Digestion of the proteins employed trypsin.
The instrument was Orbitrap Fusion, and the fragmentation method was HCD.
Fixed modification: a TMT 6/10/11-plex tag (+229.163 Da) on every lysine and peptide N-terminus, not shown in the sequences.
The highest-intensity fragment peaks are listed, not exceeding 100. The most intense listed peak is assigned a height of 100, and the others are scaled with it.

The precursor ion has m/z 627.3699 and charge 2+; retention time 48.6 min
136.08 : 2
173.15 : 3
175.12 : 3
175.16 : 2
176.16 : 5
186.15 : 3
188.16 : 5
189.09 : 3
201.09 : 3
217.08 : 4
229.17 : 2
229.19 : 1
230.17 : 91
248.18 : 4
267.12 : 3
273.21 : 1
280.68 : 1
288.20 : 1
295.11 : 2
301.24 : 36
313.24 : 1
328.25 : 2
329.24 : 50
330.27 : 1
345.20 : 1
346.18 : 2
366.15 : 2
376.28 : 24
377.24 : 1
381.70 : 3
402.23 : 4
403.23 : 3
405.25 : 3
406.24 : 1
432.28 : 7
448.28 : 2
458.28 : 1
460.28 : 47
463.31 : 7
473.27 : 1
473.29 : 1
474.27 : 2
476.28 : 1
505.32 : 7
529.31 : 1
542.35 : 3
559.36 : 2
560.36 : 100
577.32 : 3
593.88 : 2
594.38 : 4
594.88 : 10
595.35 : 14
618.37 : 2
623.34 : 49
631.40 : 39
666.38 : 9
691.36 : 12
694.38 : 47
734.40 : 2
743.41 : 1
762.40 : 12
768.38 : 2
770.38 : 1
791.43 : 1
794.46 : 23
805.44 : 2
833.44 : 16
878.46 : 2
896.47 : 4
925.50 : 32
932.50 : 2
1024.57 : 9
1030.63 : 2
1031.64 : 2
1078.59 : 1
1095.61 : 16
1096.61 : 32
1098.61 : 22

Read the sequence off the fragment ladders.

The precursor ion at m/z 627.3699 carries charge 2+, so its neutral mass is 1252.725 Da.

Stepping through the y ions from the C-terminus, beginning from water plus a proton (19.018):
y1 376.28: +357.26 = K(+229.16)
y2 463.31: +87.03 = S
y3 560.36: +97.05 = P
y4 631.40: +71.04 = A
y5 794.46: +163.06 = Y
y6 925.50: +131.04 = M
Last y -> MH+ (whole peptide): 328.23 = V with the terminal +229.16

The b series is read from the N-terminus and starts from a proton (1.007):
b1 329.24: +328.23 = V with the terminal +229.16
b2 460.28: +131.04 = M
b3 623.34: +163.06 = Y
b4 694.38: +71.04 = A
b5 791.43: +97.05 = P
b6 878.46: +87.03 = S
The gap from the last b ion to the whole peptide (MH+, less water) is 357.26, which corresponds to K(+229.16)

The peptide matched here is VMYAPSK; its mass is calculated as 1252.726 Da.

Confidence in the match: secure, 99%
Peak annotations: 136.08 is imm(Y); 230.17 is tag ion; 267.12 is int. MY-CO; 295.11 is int. MY; 301.24 is a1+; 329.24 is b1+; 366.15 is int. MYA; 376.28 is y1+; 432.28 is a2+; 460.28 is b2+; 463.31 is y2+; 542.35 is y3-H2O+; 560.36 is y3+; 595.35 is a3+; 618.37 is precursor-H2O++; 623.34 is b3+; 631.40 is y4+; 666.38 is a4+; 694.38 is b4+; 791.43 is b5+; 794.46 is y5+; 878.46 is b6+; 925.50 is y6+